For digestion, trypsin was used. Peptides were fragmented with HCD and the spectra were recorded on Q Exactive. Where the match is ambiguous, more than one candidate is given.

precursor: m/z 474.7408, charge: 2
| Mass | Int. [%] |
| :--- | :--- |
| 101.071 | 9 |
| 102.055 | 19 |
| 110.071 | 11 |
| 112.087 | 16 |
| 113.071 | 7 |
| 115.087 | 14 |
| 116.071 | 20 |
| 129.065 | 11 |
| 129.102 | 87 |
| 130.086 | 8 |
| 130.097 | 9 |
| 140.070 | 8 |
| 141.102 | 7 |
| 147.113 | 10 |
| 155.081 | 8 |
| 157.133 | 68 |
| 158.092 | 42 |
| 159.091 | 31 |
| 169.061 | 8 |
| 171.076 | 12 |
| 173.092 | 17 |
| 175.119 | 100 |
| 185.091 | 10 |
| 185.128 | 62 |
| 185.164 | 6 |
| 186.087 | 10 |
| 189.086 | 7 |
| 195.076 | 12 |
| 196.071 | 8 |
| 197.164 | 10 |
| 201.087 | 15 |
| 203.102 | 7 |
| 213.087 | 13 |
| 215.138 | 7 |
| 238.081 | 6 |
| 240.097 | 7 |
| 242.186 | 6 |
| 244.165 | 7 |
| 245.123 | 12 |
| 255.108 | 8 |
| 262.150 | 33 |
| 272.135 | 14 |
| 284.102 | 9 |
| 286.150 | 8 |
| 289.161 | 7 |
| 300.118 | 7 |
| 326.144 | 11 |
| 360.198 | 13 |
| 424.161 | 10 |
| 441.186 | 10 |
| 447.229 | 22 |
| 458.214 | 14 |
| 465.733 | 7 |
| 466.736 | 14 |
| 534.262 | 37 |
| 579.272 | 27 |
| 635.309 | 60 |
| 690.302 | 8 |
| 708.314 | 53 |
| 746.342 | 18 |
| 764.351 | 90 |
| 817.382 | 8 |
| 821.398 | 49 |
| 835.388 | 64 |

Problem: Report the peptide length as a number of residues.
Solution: The peptide has 9 residues.

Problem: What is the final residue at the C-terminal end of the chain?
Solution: That is arginine (R).

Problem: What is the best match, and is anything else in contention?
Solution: IAETSSGQR (0.99)

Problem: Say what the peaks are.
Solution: 175.119 y1; 360.198 y3; 447.229 y4; 534.262 y5; 635.309 y6; 764.351 y7; 835.388 y8; 185.128 b2; 158.092 y1-NH3; 286.150 y2-NH3; 746.342 y7-H2O; 817.382 y8-H2O; 157.133 a2; 465.733 precursor-H2O 2+; 171.076 internal-TS-H2O; 173.092 internal-AE-CO; 186.087 internal-GQ; 189.086 internal-TS; 201.087 internal-AE; 101.071 Imm-Q; 102.055 Imm-E; 112.087 Imm-R-NH3

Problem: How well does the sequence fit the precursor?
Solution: The calculated m/z equals 474.7409; accordingly, the error equals -0.2 ppm.

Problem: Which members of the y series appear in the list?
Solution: y1, y3, y4, y5, y6, y7 and y8.

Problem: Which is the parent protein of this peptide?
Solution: Bm2488 (Bm2488, A0A5S6PHK3), residues 378 to 386.